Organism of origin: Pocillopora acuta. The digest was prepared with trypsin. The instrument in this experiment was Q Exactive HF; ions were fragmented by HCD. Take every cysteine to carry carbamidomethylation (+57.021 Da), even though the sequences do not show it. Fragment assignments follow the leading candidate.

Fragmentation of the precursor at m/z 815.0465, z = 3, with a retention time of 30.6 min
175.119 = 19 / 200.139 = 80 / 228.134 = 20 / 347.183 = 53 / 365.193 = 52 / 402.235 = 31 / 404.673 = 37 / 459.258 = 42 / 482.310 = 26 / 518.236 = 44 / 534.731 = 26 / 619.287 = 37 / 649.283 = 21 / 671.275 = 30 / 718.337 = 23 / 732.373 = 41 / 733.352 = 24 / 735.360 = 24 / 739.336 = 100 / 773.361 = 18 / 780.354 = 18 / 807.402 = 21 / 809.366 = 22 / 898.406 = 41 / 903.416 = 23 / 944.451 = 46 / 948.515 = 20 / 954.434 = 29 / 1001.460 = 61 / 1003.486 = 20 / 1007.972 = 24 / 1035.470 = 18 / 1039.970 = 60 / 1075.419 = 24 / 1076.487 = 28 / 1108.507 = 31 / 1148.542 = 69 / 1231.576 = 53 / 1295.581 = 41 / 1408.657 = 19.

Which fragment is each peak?
ion	m/z
y20+++	739.34
a2	200.14
b10	1148.54
y10	1001.46
y19++	1039.97
y12-CH4SO	1231.58
b3-H2O	347.18
b3	365.19
y9	944.45
b9++	518.24
y5	459.26
b8	898.41
y7	732.37
b11	1295.58
y6	619.29
y20++	1108.51
y4	402.24
y19-CH4SO++	1007.97
y16++	903.42
p-NH3+++	809.37
b2	228.13
y13	1408.66
b9	1035.47
y14++	773.36

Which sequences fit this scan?
* NIHGDTPYHIM[+15.9949]FGPDICGPGTK, very high